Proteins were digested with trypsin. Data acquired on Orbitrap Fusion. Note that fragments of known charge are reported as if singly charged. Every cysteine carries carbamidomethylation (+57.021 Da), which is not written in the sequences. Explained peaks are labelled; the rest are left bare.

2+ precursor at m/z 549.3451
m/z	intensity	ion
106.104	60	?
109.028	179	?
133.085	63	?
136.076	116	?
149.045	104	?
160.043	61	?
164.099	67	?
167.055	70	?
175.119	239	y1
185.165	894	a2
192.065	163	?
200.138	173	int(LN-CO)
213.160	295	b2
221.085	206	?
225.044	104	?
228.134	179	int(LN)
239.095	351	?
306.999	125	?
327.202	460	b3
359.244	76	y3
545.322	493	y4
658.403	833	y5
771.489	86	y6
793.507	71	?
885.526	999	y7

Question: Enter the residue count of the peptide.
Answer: Length: 9 residues.

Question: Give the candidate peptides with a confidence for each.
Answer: VLNIIWALR
Confidence in the match: 0.99
Close rivals: none found

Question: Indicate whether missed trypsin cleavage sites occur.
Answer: Missed cleavages: none.

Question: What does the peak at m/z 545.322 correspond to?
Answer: The peak at m/z 545.322 is the ion y4, which here means the last 4 residues (WALR), charge 1+.

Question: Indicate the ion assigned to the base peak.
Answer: The ion y7 accounts for m/z 885.526: the last 7 residues (NIIWALR), charge 1+.

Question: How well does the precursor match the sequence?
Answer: We calculate m/z 549.3451, so the error is 0.0 ppm.